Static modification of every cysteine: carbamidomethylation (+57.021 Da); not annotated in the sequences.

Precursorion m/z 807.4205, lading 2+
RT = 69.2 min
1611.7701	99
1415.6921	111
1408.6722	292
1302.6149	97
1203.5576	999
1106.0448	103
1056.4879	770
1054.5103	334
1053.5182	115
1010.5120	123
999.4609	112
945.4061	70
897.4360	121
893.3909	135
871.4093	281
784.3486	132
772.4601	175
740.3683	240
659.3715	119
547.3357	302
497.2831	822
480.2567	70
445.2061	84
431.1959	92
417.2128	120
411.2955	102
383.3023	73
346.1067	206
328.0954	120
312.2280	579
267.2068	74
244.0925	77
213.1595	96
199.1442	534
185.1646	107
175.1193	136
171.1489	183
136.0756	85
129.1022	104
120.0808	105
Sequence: VVLVFGQMNEPPGAR 90%
Calculated mass: 1612.8395 Da | Cleavages seen: 9 of 14 | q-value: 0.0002 | Protein: ATP synthase subunit beta (ATPsynbetaL, Q8T4C4) | Location: 309-323 | Observed mass: 1612.826 Da | Order taken from the database: N9-E10, P11-A14
Assigned peaks: 1203.5576 y11; 497.2831 y5; 1056.4879 y10; 312.2280 b3; 199.1442 b2; 871.4093 y8; 740.3683 y7; 171.1489 a2; 175.1193 y1; 999.4609 y9; 185.1646 int. VL-CO; 120.0808 imm(F); 411.2955 b4; 1302.6149 y12; 213.1595 int. VL; 244.0925 int. NE; 383.3023 a4; 480.2567 y5-NH3
Further peaks fit a co-eluting peptide: KDAPENEIIPDGYNSLDPFRK, charge 3, m/z 806.74; its peaks: 547.3357 y4; 784.3486 b7; 897.4360 b8; 1010.5120 b9

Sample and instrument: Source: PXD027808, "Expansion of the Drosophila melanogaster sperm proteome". Source organism: Drosophila melanogaster. The sample: strain: w1118; material: sperm from seminal vesicles; time: 7 days old; medium: cornmeal medium. The protease here was trypsin. Instrument used: Q Exactive.